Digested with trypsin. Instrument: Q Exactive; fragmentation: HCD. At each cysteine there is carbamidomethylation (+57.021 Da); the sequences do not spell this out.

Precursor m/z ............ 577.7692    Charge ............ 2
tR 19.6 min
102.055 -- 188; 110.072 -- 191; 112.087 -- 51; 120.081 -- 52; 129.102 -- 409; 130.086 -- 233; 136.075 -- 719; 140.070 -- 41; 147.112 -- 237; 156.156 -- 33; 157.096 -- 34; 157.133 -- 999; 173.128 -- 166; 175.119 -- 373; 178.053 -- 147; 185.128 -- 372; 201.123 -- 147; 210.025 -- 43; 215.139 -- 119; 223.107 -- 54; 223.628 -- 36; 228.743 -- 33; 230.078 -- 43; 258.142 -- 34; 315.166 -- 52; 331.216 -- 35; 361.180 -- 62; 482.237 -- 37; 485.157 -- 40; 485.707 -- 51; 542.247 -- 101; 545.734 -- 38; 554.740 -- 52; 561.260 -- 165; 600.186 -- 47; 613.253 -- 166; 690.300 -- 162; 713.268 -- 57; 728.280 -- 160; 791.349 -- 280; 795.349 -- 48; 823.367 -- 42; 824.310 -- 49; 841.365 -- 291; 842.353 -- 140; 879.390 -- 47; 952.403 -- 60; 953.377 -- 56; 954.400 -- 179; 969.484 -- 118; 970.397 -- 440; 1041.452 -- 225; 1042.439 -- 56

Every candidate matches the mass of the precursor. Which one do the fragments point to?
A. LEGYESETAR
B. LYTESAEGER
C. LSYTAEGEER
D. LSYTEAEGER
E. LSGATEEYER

D = LSYTEAEGER. Count of matched b and y ions: 2 for A, 4 for B, 6 for C, 8 for D and 5 for E.

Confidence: 0.99
What each peak is: Imm-Y (136.075) | y1 (175.119) | y7 (791.349) | y9 (1041.452) | Imm-E (102.055) | y8 (954.400) | a2 (173.128) | y5 (561.260) | y6 (690.300) | b2 (201.123) | y3 (361.180) | Imm-R-NH3 (112.087)